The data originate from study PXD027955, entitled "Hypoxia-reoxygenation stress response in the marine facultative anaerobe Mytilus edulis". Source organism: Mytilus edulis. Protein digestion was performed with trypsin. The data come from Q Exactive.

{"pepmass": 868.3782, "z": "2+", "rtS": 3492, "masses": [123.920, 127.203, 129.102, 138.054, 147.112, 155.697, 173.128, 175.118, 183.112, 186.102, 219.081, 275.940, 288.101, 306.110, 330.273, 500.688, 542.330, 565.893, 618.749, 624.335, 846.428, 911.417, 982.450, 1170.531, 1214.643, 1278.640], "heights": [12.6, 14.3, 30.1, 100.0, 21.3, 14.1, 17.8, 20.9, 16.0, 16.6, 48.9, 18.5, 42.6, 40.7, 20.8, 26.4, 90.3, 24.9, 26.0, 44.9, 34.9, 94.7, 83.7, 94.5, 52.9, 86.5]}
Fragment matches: y(1) (147.112); y(6) (624.335); y(9) (911.417); y(10) (982.450); y(12) (1170.531); b(2) (219.081); b(3) (306.110); y(1)-H2O (129.102); b(3)-H2O (288.101)
Proposed peptide: AM[Oxidation]SIM[Oxidation]STAGDDFATSAK - probable, 90%
Modifications: oxidation on M2 and oxidation on M5
Chemical formula: C70H114N18O29S2
Monoisotopic mass: 1734.7441 Da
Matched intensity: 46%
Bonds covered: 7 of 16
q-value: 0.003
Protein's organism: Mytilus edulis
Stretches of unproven order: A1-M2, I4-M5, S6-T7, G9-D11, F12-A16